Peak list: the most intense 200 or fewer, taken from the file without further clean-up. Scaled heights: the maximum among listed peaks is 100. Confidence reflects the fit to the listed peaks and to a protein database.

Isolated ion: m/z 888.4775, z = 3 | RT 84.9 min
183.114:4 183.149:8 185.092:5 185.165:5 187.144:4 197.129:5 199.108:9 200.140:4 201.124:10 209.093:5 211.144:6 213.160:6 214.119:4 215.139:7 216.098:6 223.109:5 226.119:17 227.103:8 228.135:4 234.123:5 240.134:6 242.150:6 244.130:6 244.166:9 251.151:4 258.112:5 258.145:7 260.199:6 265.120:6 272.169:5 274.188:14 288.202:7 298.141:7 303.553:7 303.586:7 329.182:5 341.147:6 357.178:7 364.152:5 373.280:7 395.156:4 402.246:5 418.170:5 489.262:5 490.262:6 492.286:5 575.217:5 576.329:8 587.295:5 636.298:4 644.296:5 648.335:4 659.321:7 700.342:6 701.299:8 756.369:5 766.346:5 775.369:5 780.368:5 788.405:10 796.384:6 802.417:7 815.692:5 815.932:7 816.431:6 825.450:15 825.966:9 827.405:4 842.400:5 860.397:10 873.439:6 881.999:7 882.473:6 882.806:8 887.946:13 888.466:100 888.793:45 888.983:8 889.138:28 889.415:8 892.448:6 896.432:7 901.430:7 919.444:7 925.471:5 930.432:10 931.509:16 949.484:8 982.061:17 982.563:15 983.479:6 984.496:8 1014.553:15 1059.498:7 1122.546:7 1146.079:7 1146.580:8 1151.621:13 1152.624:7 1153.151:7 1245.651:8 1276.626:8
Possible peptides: no peptide assigned
Precursor neutral mass: 2662.411 Da

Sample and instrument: The sample derives from Bos taurus. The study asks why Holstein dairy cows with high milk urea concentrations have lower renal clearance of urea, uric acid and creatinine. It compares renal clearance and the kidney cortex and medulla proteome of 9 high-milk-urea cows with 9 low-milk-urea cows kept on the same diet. Sample conditions: strain: German Holstein; material: kidney cortex and medulla; medium: total mixed ration, 15% crude protein. The proteins underwent trypsin digestion. Instrument used: Q Exactive HF.